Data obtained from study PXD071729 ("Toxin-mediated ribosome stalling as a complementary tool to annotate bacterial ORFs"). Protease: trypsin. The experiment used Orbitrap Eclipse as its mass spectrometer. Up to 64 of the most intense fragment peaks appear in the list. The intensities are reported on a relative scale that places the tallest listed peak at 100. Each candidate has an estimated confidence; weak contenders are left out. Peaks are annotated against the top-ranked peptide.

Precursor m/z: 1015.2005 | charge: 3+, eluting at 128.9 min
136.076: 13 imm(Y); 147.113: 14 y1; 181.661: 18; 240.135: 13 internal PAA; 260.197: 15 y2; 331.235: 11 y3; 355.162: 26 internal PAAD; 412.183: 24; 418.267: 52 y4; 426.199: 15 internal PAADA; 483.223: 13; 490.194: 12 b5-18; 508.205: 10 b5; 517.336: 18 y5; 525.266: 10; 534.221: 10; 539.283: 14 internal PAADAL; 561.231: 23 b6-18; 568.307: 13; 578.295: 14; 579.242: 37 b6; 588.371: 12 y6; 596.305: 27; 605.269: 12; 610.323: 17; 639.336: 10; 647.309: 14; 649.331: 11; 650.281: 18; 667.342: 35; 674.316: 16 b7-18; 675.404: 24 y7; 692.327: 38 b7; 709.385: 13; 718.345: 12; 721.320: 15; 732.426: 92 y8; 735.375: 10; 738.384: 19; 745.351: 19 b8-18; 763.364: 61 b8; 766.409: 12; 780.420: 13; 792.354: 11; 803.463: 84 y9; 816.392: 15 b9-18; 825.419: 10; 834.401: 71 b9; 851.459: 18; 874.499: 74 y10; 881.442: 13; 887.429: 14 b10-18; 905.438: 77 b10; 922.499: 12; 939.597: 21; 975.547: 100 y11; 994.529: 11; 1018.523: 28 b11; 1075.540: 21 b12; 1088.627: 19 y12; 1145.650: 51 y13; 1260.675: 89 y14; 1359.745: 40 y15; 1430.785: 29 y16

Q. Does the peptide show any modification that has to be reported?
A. No modifications to list.

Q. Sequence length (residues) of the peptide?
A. Residues: 34.

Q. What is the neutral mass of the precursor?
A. (m/z − 1.00728) × 3 = 3042.580 Da.

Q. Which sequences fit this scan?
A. SGYEAALAAALGPAADALAVDGLTAAGSAVSALK
Posterior probability: 0.99

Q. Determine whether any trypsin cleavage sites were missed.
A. It has none.

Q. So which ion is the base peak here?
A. Peak m/z 975.547 -> y11: the last 11 residues (TAAGSAVSALK), charge 1+.